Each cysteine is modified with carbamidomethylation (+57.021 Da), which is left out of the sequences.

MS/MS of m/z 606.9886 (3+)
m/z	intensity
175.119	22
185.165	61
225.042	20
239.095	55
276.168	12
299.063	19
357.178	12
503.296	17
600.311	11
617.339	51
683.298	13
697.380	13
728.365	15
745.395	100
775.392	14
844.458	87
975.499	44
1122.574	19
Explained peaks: 175.119 (y1); 276.168 (y2); 503.296 (y4); 617.339 (y5); 745.395 (y6); 1122.574 (y9); 775.392 (y13²⁺); 844.458 (b8); 975.499 (b9); 600.311 (y5-NH3); 728.365 (y6-NH3); 185.165 (a2); 357.178 (int. GDLA)
Putative peptide: IVGDLAQFMVQNNLTR
Reliability: confident
Elemental formula: C79H131N23O24S
Precursor mass error: -1.0 ppm
Share of listed intensity explained: 80%
Bonds covered: 9 of 15
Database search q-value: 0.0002
Protein match: Pyruvate carboxylase 1 (pyc-1, O17732)

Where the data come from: Species sampled: Caenorhabditis elegans. Recorded for this sample: material: whole animals, neuronal proteins labelled by TurboID; genotype: pkc-1(nj3) loss of function; pan-neuronal TurboID; time: young adult; extract: streptavidin-enriched proteins, total peptides. Proteolytic enzyme: trypsin. Instrument: Q Exactive HF, HCD.